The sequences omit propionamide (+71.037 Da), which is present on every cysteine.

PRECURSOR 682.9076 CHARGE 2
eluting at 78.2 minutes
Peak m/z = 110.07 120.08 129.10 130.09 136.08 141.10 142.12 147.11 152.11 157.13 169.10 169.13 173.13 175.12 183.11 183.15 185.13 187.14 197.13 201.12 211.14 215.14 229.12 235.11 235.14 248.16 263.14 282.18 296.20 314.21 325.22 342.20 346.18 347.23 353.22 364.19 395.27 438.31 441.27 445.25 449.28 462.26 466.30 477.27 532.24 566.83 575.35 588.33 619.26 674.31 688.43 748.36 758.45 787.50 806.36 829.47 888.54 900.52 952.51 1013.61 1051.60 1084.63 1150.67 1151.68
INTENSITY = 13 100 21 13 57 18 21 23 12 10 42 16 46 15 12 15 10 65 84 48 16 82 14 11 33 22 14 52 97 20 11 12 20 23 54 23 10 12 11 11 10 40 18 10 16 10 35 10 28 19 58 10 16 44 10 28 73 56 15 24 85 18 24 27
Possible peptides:
1) LTVYTVLIDVTK (99%)
Modifications: none | Precursor mass error: +3.2 ppm | Intensity explained: 60% | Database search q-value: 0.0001 | Source protein: Acid ceramidase (ASAH1, Q17QB3) | Position in protein: 367-378 | Taxon: Bos taurus | Neutral mass: 1363.801 Da
Peak labels: 129.10 y1-H2O, 130.09 y1-NH3, 136.08 Imm-Y, 147.11 y1, 173.13 internal TV-CO, 183.11 internal TV-H2O, 187.14 a2, 197.13 b2-H2O, 201.12 internal TV, 215.14 b2, 229.12 internal ID, 235.14 internal VY-CO, 248.16 y2, 263.14 internal VY, 296.20 b3-H2O, 314.21 b3, 342.20 internal LID, 346.18 internal TVY-H2O, 347.23 y3, 364.19 internal TVY, 441.27 internal VLID, 449.28 a4, 462.26 y4, 477.27 b4, 566.83 y10-H2O++, 575.35 y5, 688.43 y6, 787.50 y7, 888.54 y8, 1051.60 y9, 1150.67 y10
Likely interfering peptide: APLAIAAAVEQALK/2 at m/z 683.41, with 169.10 b2, 282.18 b3, 353.22 b4, 466.30 b5, 588.33 y5, 758.45 y7, 900.52 y9, 1084.63 y11

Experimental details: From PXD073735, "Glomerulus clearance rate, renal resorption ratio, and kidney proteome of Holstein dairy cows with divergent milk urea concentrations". The sample material stems from Bos taurus. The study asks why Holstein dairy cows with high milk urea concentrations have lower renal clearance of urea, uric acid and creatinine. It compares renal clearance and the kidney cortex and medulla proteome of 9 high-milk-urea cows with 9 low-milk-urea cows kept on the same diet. Experimental condition: strain: German Holstein; material: kidney cortex and medulla; medium: total mixed ration, 15% crude protein. Peptides were produced with trypsin as the protease. Recorded on Q Exactive HF.